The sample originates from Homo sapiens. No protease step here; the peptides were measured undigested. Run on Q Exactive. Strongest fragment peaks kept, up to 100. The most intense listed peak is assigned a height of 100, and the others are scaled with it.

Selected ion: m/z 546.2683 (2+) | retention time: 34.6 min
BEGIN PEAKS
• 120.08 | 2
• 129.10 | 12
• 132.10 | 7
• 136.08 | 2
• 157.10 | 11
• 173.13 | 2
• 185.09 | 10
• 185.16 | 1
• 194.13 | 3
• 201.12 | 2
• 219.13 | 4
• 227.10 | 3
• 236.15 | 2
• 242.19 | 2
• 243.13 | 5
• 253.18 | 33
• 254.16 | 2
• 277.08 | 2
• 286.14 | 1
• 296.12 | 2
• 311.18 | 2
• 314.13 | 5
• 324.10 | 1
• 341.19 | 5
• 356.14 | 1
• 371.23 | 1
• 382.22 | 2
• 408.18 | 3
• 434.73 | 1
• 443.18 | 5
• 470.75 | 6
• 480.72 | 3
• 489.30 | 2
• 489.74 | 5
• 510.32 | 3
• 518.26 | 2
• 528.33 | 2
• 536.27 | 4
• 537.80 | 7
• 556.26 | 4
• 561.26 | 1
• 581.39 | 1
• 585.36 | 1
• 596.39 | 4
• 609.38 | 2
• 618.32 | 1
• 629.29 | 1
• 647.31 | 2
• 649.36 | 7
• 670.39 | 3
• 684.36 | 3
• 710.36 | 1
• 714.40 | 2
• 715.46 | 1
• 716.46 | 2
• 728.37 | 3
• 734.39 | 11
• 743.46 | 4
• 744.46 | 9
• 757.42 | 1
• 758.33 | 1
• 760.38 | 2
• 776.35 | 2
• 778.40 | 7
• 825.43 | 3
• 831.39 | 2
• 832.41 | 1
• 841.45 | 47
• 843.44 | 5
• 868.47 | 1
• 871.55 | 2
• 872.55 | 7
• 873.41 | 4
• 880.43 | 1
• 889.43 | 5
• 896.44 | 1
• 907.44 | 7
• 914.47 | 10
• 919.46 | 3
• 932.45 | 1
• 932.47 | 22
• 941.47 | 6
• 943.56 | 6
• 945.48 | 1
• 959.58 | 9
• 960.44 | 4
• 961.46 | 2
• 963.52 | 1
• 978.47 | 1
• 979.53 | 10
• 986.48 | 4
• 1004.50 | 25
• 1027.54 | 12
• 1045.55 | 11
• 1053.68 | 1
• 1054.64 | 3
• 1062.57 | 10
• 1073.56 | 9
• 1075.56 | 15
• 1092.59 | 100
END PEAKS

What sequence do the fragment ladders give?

The uncharged mass of the precursor at m/z 546.2683 (2+) is 1090.522 Da.

y series from the C-terminal end, starting value H2O + H+ (19.018):
y1 132.10: +113.08 = L/I
y3 408.18: +276.08 = perhaps E + M(+15.99) (order unknown)
y4 536.27: +128.09 = K
y5 649.36: +113.09 = L/I
y6 778.40: +129.04 = E
y7 907.44: +129.04 = E
y8 1004.50: +97.06 = P
What is left from the last y ion to MH+: 87.03 = S

b ladder from the N-terminus, baseline proton = 1.007:
b2 185.09: +184.08 = perhaps P + S (order unknown)
b3 314.13: +129.04 = E
b4 443.18: +129.05 = E
b5 556.26: +113.08 = L/I
b6 684.36: +128.10 = K
b7 831.39: +147.03 = M(+15.99)
b8 960.44: +129.05 = E
Last b ion to MH+ minus water: 113.08 = L/I

The peptide assignment is SPEELKM(ox)EL, for which the calculated mass is 1090.522 Da. Caveat: nothing in these steps tells L from I.

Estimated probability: 99%
Fragment matches: {"132.10": "y1", "408.18": "y3", "536.27": "y4", "649.36": "y5", "778.40": "y6", "907.44": "y7", "1004.50": "y8", "185.09": "b2", "314.13": "b3", "443.18": "b4", "556.26": "b5", "684.36": "b6", "831.39": "b7", "960.44": "b8", "480.72": "b8++", "243.13": "y2-H2O", "518.26": "y4-H2O", "585.36": "y5-CH4SO", "714.40": "y6-CH4SO", "760.38": "y6-H2O", "843.44": "y7-CH4SO", "889.43": "y7-H2O", "986.48": "y8-H2O", "296.12": "b3-H2O", "896.44": "b8-CH4SO", "157.10": "a2", "286.14": "a3", "356.14": "PEE internal", "371.23": "ELK internal"}